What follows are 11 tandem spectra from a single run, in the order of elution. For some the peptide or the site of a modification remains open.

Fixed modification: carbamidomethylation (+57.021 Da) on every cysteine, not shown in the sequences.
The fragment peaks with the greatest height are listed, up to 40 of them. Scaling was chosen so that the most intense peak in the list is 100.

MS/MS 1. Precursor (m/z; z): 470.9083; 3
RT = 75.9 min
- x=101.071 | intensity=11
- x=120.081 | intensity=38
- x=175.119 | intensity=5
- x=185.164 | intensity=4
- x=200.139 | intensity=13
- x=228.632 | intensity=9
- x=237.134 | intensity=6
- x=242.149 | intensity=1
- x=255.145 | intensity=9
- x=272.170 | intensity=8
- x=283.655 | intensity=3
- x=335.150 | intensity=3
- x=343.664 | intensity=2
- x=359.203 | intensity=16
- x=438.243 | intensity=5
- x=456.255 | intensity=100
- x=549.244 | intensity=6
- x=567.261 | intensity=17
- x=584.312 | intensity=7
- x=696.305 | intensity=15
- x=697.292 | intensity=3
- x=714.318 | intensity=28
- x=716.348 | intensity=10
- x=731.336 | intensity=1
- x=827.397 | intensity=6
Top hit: VHENSFLQPSPR
ID confidence: very strong, 99%
Other possibilities: -
Modifications: none
Explained intensity: 85%
Peak assignments: y1 (175.119); y2 (272.170); y3 (359.203); y4 (456.255); y4²⁺ (228.632); y5 (584.312); b2 (237.134); b6 (714.318); b7 (827.397); y2-NH3 (255.145); y4-H2O (438.243); y5-H2O²⁺ (283.655); b5-H2O (549.244); b6-H2O (696.305); b6-NH3 (697.292); LQ internal (242.149); imm Q (101.071); imm F (120.081)

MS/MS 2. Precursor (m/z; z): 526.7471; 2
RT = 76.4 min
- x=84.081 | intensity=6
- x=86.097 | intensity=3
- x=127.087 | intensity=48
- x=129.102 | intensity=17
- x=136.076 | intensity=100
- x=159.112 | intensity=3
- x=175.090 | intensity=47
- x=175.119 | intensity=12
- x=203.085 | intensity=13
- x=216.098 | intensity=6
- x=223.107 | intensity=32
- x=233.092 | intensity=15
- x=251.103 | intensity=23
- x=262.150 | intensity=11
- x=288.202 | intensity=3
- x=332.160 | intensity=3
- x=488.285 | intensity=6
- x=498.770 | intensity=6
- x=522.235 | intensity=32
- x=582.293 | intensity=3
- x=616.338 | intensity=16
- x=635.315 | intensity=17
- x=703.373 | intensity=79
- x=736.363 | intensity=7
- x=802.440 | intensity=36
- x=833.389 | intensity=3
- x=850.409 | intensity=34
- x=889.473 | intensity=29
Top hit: AMNTIMESR
ID confidence: very strong, 99%
Other possibilities: -
Modifications: none
Explained intensity: 29%
Peak assignments: y1 (175.119); y2 (262.150); y4 (522.235); y5 (635.315); y6 (736.363); y7 (850.409); b2 (203.085); y7-NH3 (833.389); a2 (175.090); imm L/I (86.097)
Likely interfering peptide: YSVSQEALR, charge 2, m/z 526.77; its peaks: b2 (251.103); y2 (288.202); y4 (488.285); y5 (616.338); y6 (703.373); y7 (802.440); y8 (889.473)

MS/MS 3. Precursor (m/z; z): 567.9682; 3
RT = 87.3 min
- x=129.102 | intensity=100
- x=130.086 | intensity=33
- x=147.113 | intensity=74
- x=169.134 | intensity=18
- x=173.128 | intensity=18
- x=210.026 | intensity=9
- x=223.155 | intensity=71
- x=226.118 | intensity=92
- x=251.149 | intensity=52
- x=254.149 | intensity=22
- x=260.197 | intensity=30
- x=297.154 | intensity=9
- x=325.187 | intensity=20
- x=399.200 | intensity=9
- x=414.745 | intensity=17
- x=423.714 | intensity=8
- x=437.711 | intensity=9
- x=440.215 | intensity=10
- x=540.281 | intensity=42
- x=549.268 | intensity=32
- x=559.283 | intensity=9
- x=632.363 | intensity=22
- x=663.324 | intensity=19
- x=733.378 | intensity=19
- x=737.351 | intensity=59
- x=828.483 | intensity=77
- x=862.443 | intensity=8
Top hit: HINDSLGHPVGDTVLK
ID confidence: strong, 90%
Other possibilities: -
Modifications: none
Explained intensity: 64%
Peak assignments: y1 (147.113); y2 (260.197); y6 (632.363); y8 (828.483); y8²⁺ (414.745); b2 (251.149); b7 (737.351); b8²⁺ (437.711); y1-H2O (129.102); y1-NH3 (130.086); a2 (223.155); PVG internal (254.149)

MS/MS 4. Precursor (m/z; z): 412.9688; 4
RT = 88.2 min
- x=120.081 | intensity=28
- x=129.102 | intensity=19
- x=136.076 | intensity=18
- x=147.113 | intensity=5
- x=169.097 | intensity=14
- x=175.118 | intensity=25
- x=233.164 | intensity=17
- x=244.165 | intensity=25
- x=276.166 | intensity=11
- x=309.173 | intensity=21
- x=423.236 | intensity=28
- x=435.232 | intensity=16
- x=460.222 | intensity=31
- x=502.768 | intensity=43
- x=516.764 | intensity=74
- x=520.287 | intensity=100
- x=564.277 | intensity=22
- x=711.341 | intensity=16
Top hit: SNEHTRPPLPPFTR
ID confidence: strong, 90%
Other possibilities: -
Modifications: none
Explained intensity: 62%
Peak assignments: y1 (175.118); y2 (276.166); y3 (423.236); y4 (520.287); y5²⁺ (309.173); b8²⁺ (460.222); b9²⁺ (516.764); imm F (120.081)

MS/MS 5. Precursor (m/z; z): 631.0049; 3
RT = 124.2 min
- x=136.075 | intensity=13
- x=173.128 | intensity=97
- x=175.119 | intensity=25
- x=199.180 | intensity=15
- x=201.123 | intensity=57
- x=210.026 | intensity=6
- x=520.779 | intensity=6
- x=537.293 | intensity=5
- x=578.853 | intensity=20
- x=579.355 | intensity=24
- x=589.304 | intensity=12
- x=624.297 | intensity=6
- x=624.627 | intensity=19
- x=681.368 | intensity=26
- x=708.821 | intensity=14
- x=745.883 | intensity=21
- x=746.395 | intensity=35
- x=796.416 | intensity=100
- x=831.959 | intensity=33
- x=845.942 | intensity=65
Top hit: SIVTEALHPGDRLPTER
ID confidence: strong, 90%
Other possibilities: -
Modifications: none
Explained intensity: 68%
Peak assignments: y1 (175.119); y9²⁺ (520.779); y10²⁺ (589.304); y12²⁺ (681.368); y13²⁺ (745.883); y14²⁺ (796.416); y15²⁺ (845.942); b2 (201.123); a2 (173.128)

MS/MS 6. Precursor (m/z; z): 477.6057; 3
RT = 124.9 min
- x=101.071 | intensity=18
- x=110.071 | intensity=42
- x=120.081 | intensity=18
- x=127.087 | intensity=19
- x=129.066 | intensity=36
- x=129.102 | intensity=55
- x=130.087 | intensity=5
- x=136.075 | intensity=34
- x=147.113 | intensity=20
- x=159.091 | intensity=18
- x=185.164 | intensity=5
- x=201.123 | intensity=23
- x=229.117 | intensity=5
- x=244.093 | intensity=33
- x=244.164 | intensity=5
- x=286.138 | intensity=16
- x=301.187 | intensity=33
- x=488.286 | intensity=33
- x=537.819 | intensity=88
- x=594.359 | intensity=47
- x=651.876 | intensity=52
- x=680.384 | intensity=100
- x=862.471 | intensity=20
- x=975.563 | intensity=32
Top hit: AGDIVIIRYEGPK
ID confidence: very strong, 99%
Other possibilities: -
Modifications: none
Explained intensity: 86%
Peak assignments: y1 (147.113); y2 (244.164); y3 (301.187); y7 (862.471); y8 (975.563); y8²⁺ (488.286); y9²⁺ (537.819); y10²⁺ (594.359); y11²⁺ (651.876); y12²⁺ (680.384); b2 (129.066); b3 (244.093); y1-H2O (129.102); y1-NH3 (130.087); a2 (101.071); DI-CO internal (201.123); DI internal (229.117); GDI internal (286.138); imm Y (136.075)

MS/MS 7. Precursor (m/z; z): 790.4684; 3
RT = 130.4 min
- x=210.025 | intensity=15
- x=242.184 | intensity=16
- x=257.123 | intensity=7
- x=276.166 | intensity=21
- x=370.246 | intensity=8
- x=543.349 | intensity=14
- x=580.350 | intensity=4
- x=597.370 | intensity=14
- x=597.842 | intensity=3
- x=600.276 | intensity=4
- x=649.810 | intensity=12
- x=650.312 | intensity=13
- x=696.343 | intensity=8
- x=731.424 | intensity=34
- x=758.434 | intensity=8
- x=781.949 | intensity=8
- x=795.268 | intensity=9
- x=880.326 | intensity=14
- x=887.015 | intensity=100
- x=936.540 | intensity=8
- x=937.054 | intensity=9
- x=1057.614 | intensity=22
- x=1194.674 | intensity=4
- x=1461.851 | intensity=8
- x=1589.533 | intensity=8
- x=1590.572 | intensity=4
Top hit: LKQQVPITPVAHSIVSQPLSVK
ID confidence: strong, 90%
Other possibilities: -
Modifications: none
Explained intensity: 69%
Peak assignments: y5 (543.349); y7 (758.434); y10 (1057.614); y11 (1194.674); y11²⁺ (597.842); y14 (1461.851); y14²⁺ (731.424); y15²⁺ (781.949); y17²⁺ (887.015); y18²⁺ (936.540); b2 (242.184); b3 (370.246); b5 (597.370); b5-NH3 (580.350); QQ internal (257.123)

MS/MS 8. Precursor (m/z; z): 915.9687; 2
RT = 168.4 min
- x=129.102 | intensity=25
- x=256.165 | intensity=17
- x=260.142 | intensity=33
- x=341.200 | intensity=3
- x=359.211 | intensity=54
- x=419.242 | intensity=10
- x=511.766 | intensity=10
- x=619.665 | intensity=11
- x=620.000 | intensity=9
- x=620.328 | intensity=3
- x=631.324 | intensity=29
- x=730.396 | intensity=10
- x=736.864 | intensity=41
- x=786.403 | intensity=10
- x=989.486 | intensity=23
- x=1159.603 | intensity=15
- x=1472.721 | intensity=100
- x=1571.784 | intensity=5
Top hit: MKVPSEGICVVPDMLR
ID confidence: strong, 85%
Other possibilities: another sequence or form [very weak, 15%]
Modifications: only the fixed ones
Explained intensity: 82%
Peak assignments: y3 (419.242); y5 (631.324); y6 (730.396); y8 (989.486); y10 (1159.603); y13 (1472.721); y13²⁺ (736.864); y14 (1571.784); y14²⁺ (786.403); b2 (260.142); b3 (359.211); b3-H2O (341.200)

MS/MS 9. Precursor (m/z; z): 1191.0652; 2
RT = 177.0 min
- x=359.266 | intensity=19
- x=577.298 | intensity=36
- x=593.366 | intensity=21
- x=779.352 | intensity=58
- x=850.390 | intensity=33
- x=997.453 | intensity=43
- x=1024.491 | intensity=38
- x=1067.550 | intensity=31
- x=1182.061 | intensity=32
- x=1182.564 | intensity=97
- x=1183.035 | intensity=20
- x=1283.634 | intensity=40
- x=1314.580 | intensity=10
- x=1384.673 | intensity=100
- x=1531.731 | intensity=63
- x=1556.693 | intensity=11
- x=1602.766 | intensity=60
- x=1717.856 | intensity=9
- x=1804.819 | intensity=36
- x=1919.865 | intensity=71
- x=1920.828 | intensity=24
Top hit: YGIKDSDAFTTDQNTMSFLVK
ID confidence: very strong, 99%
Other possibilities: -
Modifications: none
Explained intensity: 94%
Peak assignments: y3 (359.266); y5 (593.366); y9 (1067.550); y10 (1182.564); y11 (1283.634); y12 (1384.673); y13 (1531.731); y14 (1602.766); y16 (1804.819); y17 (1919.865); y18²⁺ (1024.491); b5 (577.298); b7 (779.352); b8 (850.390); b9 (997.453); b12 (1314.580); b14 (1556.693); parent-H2O²⁺ (1182.061)

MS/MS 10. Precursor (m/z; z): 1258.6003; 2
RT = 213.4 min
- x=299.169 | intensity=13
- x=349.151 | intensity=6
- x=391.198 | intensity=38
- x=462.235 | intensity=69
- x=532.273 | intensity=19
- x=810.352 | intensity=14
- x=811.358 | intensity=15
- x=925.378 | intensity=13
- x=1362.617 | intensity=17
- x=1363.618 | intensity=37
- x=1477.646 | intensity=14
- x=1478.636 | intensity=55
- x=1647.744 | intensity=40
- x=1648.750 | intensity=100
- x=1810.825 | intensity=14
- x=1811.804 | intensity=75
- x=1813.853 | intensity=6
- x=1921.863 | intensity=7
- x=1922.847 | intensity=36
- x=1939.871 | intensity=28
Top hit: LYNAVQYGIDGNGLIDYDEVER
ID confidence: weak, 60%
Other possibilities: another sequence or form [weak, 40%]
Peak assignments: y4 (532.273); b3 (391.198); b4 (462.235); y12-NH3 (1362.617); y13-NH3 (1477.646); y15-NH3 (1647.744); y16-NH3 (1810.825); AVQ internal (299.169); YNA internal (349.151)

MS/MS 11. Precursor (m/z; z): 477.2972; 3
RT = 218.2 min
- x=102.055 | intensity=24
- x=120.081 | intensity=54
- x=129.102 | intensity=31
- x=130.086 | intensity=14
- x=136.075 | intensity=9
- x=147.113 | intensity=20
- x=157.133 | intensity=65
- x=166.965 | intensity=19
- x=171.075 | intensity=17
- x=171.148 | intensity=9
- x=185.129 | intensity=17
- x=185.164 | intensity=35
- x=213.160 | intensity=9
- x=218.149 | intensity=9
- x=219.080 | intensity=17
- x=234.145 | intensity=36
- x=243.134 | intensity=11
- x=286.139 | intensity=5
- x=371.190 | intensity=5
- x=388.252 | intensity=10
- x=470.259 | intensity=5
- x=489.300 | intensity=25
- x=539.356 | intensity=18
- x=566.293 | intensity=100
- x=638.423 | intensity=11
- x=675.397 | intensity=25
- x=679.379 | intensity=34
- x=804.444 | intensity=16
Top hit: LVVVGLGLIGGSFAK
ID confidence: strong, 90%
Other possibilities: -
Modifications: none
Explained intensity: 49%
Peak assignments: y1 (147.113); y2 (218.149); y6 (566.293); y7 (679.379); b2 (213.160); b7 (638.423); y1-H2O (129.102); y1-NH3 (130.086); a2 (185.164); imm F (120.081)

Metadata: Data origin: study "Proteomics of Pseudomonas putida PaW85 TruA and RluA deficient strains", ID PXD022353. The sample was obtained from Pseudomonas putida KT2440. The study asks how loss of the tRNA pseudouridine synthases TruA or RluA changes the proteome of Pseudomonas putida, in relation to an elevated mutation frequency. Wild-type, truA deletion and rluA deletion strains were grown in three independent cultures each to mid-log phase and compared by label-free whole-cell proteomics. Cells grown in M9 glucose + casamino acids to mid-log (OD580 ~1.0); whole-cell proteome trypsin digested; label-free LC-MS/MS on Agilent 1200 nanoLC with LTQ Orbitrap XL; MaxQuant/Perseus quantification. Sample details: strain: PaW85 (KT2440 isogenic); material: whole cells; genotype: rluA deletion; medium: M9 glucose + casamino acids; time: mid-log phase. enzyme=trypsin. Instrument for these spectra: LTQ Orbitrap XL.